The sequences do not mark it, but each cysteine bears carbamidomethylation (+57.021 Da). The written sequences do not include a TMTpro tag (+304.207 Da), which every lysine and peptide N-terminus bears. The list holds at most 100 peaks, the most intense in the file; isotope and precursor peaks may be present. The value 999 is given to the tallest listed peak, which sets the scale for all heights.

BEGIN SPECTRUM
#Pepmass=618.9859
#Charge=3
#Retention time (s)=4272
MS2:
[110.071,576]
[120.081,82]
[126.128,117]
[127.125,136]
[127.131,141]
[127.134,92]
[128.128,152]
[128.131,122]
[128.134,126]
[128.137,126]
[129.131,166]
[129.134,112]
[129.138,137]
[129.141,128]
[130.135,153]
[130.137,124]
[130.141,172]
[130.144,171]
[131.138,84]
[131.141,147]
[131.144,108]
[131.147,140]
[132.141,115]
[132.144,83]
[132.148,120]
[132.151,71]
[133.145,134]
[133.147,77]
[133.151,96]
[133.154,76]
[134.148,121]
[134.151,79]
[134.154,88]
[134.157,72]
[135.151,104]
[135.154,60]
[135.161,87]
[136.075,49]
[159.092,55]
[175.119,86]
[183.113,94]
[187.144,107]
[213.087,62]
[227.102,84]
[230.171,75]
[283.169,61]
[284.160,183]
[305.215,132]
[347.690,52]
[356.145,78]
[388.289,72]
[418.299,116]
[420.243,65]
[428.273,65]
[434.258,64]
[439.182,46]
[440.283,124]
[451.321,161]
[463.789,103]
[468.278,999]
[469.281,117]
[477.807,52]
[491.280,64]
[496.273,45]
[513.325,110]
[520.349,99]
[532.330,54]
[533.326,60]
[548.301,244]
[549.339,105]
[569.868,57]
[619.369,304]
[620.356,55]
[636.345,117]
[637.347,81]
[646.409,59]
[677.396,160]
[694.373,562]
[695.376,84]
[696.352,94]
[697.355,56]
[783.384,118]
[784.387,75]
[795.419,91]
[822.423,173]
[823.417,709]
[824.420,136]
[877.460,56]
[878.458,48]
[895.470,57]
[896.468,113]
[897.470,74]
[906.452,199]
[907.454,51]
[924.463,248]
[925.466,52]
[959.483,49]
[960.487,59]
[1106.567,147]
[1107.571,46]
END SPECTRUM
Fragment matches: y1 +R = 175.12, y5 = 636.35, y6 +W = 822.42, y7 +H = 959.48, b1 +E = 434.26, b3 +FD = 696.35, b4 +S = 783.38, b5 +L = 896.47, immonium H = 110.07, immonium F = 120.08, immonium W = 159.09, whole tag = 305.22, reporter ion = 126.13, reporter ion = 127.13, reporter ion = 127.13, reporter ion = 127.13, reporter ion = 128.13, reporter ion = 128.13, reporter ion = 128.13, reporter ion = 128.14, reporter ion = 129.13, reporter ion = 129.13, reporter ion = 129.14, reporter ion = 129.14, reporter ion = 130.14, reporter ion = 130.14, reporter ion = 130.14, reporter ion = 130.14, reporter ion = 131.14, reporter ion = 131.14, reporter ion = 131.14, reporter ion = 131.15, reporter ion = 132.14, reporter ion = 132.14, reporter ion = 132.15, reporter ion = 132.15, reporter ion = 133.15, reporter ion = 133.15, reporter ion = 133.15, reporter ion = 133.15, reporter ion = 134.15, reporter ion = 134.15, reporter ion = 134.15, reporter ion = 134.16, reporter ion = 135.15, reporter ion = 135.15, reporter ion = 135.16, y5 isotope = 637.35, b3 isotope = 697.36, b4 isotope = 784.39, b5 isotope = 897.47, y7 isotope = 960.49
Best candidate: EFDSLHWFQSVR
ID confidence: very strong
Modifications: only the fixed ones | Molecular formula: C80[13C]7H124N20[15N]2O23 | Calculated mass: 1853.9385 Da | Error: -1.4 ppm | Share of listed intensity explained: 48% | Bond coverage: 7 of 11 | Residues the ladder does not order: F2-D3, F8-V11

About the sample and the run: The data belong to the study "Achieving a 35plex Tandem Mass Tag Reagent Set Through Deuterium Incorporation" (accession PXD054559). The sample was prepared from Homo sapiens. Experimental condition: material: cells. Digested with trypsin. Fragmentation was carried out by HCD.